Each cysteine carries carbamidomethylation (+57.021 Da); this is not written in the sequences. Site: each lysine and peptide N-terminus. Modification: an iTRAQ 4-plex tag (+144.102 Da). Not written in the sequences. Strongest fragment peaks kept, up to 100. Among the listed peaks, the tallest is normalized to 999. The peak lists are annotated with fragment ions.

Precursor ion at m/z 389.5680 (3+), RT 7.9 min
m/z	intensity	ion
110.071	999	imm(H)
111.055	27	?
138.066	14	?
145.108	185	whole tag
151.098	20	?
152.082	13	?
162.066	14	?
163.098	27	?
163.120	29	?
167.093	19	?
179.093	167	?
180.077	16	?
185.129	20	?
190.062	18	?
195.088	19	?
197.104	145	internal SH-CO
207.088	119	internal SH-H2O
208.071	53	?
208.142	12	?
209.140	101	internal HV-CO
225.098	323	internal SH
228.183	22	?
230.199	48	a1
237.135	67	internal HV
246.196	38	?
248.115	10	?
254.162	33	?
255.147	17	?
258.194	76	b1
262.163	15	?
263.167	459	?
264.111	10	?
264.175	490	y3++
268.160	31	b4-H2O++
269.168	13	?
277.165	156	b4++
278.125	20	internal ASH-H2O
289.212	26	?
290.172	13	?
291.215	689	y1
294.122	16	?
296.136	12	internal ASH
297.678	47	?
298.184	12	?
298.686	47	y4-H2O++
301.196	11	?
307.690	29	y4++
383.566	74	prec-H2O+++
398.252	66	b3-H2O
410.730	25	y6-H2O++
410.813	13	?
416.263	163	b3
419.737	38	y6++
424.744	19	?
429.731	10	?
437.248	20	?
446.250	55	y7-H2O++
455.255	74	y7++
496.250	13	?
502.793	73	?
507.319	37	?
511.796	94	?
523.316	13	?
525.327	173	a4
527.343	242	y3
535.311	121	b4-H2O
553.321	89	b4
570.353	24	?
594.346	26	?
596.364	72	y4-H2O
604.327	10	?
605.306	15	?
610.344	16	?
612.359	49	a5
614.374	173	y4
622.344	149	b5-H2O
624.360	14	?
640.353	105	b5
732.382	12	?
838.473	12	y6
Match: IASHSHVK [secure, 98%]
Precursor error: +0.9 ppm
Matched intensity: 76%
Cleavages seen: 6 of 7
Protein match: RuvB-like 1 (RUVBL1, Q9Y265)
Protein positions: 15-22
Observed mass: 1165.682 Da
Order not shown by the fragments: H6-V7

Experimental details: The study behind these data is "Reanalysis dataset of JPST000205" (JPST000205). Species: Homo sapiens. Sample conditions: strain: HCT116; material: cells; health: colorectal cancer; itraq mix: metastatic clone (116, 117) vs non-metastatic parent clone (114, 115). Enzyme: trypsin. What were the spectra measured on? LTQ Orbitrap Velos.